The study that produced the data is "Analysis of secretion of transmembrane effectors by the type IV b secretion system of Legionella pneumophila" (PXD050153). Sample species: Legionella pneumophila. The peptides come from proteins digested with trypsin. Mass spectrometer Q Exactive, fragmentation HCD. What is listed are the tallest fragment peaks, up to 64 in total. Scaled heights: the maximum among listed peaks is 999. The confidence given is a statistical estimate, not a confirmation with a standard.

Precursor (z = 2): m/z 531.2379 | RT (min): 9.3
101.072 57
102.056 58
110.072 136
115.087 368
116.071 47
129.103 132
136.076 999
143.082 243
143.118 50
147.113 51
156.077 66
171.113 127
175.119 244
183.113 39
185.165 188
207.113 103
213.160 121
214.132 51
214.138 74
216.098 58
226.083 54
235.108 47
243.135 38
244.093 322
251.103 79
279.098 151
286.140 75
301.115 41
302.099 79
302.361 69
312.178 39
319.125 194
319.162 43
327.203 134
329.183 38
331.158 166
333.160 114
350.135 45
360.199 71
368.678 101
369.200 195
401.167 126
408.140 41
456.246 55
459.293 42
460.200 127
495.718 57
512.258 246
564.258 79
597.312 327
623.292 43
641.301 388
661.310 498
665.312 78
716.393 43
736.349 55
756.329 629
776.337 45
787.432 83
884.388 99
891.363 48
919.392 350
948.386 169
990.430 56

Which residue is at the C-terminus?
R (arginine).

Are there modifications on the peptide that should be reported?
Yes, it bears oxidation on M7.

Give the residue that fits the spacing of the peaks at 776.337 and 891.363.
Spacing 115.026 -> aspartate (D), residue mass 115.027.

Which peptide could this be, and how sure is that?
IGDDPGM[Oxidation]AGGR
Confidence in the match: 0.99

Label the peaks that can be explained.
175.12 -> y1; 360.20 -> y4; 564.26 -> y6; 661.31 -> y7; 331.16 -> y7^2; 776.34 -> y8; 891.36 -> y9; 948.39 -> y10; 171.11 -> b2; 286.14 -> b3; 401.17 -> b4; 214.13 -> y2-18; 597.31 -> y7-64; 884.39 -> y10-64; 143.12 -> a2
Looks chimeric with: HRADGQAAAEQIQAK, 3+, precursor 531.94. Ions: 147.11 -> y1; 459.29 -> y4; 665.31 -> b6; 716.39 -> y6; 736.35 -> b7; 787.43 -> y7